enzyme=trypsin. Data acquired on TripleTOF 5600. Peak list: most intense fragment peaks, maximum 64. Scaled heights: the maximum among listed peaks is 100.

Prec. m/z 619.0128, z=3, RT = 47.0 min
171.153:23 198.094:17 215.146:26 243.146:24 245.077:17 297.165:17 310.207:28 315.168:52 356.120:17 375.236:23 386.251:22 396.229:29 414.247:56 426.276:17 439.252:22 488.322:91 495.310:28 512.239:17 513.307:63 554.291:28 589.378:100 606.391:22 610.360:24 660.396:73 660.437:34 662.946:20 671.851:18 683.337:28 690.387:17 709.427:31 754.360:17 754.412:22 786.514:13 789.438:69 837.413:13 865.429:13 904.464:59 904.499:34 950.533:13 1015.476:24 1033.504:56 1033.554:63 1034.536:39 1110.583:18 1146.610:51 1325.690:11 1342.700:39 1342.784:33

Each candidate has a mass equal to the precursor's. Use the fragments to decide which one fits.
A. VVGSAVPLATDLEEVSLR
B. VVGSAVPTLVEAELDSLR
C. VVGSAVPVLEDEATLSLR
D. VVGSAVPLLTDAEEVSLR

Answer: C
The b and y ion matches total 6 for A, 6 for B, 14 for C and 6 for D.

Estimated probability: 0.99
Fragment ions: 171.15 -> a2 | 245.08 -> ED internal | 315.17 -> VGSA internal | 375.24 -> y3 | 396.23 -> b5-H2O | 414.25 -> b5 | 439.25 -> PVLE internal | 488.32 -> y4 | 495.31 -> b6-H2O | 513.31 -> b6 | 554.29 -> PVLED internal | 589.38 -> y5 | 610.36 -> b7 | 660.40 -> y6 | 671.85 -> y12²⁺ | 709.43 -> b8 | 789.44 -> y7 | 904.46 -> y8 | 1015.48 -> y9-H2O | 1033.50 -> y9 | 1146.61 -> y10 | 1325.69 -> y12-NH3 | 1342.70 -> y12